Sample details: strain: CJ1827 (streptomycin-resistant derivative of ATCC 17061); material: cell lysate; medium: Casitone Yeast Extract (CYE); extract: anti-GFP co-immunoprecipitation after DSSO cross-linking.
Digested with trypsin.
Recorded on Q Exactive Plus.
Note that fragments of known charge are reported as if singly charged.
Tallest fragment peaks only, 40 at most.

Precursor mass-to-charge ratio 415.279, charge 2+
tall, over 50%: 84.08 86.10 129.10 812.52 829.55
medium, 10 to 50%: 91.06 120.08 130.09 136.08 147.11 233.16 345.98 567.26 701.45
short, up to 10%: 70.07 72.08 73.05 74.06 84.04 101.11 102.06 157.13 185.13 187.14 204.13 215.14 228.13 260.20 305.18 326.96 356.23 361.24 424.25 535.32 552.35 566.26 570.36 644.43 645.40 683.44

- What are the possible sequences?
  - KGGIITLK	secure

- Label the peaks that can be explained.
  147.11 y1 +K
260.20 y2 +L
361.24 y3 +T
644.43 y6 +GII
701.45 y7 +G
356.23 b4
570.36 b6 +IT
683.44 b7 +L
129.10 y1-18
130.09 y1-17
552.35 b6-18
101.11 a1
829.55 precursor
228.13 internal-GGI
74.06 immonium T
84.08 immonium K-17
86.10 immonium L/I

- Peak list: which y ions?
  y1, y2, y3, y6 and y7.

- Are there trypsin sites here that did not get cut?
  Yes, 1; the enzyme did not cut after K1.

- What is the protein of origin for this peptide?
  Glutathione hydrolase proenzyme (BKM63_21675, A0A1J7C2X1), residues 236 to 243 (not unique: other genes encoding it, 1).